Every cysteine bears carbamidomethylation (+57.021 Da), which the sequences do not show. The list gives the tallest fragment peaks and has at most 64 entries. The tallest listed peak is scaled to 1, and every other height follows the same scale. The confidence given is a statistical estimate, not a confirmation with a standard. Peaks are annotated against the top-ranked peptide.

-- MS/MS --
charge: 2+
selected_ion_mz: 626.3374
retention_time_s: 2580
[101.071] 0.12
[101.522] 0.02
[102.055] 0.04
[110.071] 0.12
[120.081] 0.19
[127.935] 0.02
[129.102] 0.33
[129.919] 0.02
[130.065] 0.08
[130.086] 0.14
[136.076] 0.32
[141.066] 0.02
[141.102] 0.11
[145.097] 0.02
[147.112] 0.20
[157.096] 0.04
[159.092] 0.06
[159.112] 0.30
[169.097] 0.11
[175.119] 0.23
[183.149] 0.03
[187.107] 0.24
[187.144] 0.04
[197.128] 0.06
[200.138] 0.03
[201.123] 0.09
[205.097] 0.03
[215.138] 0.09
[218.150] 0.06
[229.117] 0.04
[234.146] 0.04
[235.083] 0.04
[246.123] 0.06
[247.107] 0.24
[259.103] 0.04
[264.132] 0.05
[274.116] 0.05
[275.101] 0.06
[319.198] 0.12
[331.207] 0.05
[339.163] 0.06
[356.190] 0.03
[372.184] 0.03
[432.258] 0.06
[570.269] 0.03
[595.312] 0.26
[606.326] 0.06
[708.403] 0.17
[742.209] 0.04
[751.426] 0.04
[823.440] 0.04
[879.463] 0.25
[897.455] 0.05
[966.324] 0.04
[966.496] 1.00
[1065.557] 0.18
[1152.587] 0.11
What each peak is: 129.102 -> int. GV-CO; 136.076 -> Imm-Y; 157.096 -> int. GV; 159.112 -> a2; 169.097 -> b2-H2O; 175.119 -> y1; 187.107 -> b2; 259.103 -> int. SGN; 331.207 -> y3; 372.184 -> int. SGNI; 432.258 -> y4; 595.312 -> y5; 708.403 -> y6; 879.463 -> y8; 966.496 -> y9; 1065.557 -> y10; 1152.587 -> y11
Proposed peptide: VSVSGNIYTGVR
Probability: 99%
Molecular formula: C54H90N16O18
Calculated monoisotopic mass: 1250.6619 Da
Error: -1.3 ppm
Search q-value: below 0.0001
Protein match: RNA-binding protein KhpB N-terminal domain-containing protein (HMPREF9195_00322, A0AA87TH49)
Order not fixed by the main ion series: G5-N6, G10-V11

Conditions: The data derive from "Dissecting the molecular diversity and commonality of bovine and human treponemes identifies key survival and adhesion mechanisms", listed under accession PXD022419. Experimental condition: material: cell pellet. The peptides come from proteins digested with trypsin. The instrument used was Q Exactive.